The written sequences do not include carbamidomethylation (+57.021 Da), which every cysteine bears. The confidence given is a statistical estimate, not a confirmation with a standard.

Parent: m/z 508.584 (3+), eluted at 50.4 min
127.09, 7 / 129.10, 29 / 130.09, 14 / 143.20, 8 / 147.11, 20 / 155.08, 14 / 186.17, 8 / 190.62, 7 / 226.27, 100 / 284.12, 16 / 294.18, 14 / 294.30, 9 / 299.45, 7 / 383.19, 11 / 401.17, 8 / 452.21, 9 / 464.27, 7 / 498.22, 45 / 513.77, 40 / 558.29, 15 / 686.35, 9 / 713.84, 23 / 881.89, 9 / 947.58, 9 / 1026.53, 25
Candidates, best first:
  PGEVDPDKQYTFK | 0.99
Modified residues: none
Calculated monoisotopic mass: 1522.7304 Da
Protein match: 1,4-alpha-glucan branching enzyme (CHLRE_10g444700v5, A0A2K3DAR1)
Residues: 301-313
Protein's organism: Chlamydomonas reinhardtii
Observed mass: 1522.730 Da
Specificity: one end was not made by the enzyme
Residues the ladder does not order: P6-K8, Y10-T11
Labelled peaks:
127.09, 7 [a2] / 129.10, 29 [y1-18] / 130.09, 14 [y1-17] / 143.20, 8 [?] / 147.11, 20 [y1] / 155.08, 14 [b2] / 186.17, 8 [?] / 190.62, 7 [?] / 226.27, 100 [?] / 284.12, 16 [b3] / 294.18, 14 [y2] / 294.30, 9 [?] / 299.45, 7 [?] / 383.19, 11 [b4] / 401.17, 8 [internal GEVD] / 452.21, 9 [?] / 464.27, 7 [?] / 498.22, 45 [b5] / 513.77, 40 [y8^2] / 558.29, 15 [y4] / 686.35, 9 [y5] / 713.84, 23 [y12^2] / 881.89, 9 [?] / 947.58, 9 [?] / 1026.53, 25 [y8]

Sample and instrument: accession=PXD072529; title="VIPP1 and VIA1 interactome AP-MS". The study covers Synechocystis sp. PCC 6803 and Chlamydomonas reinhardtii. Digitonin lysis, anti-VIPP1 (Protein A Dynabeads) or anti-FLAG M2 immunoprecipitation, SDS-PAGE, in-gel reduction, alkylation and trypsin digestion; nano-LC C18 with Orbitrap Exploris 480 FAIMS DDA or Orbitrap Astral DIA. The sample: extract: co-immunoprecipitation eluate, in-gel trypsin digest. Digestion of the proteins employed trypsin. The method of fragmentation was HCD.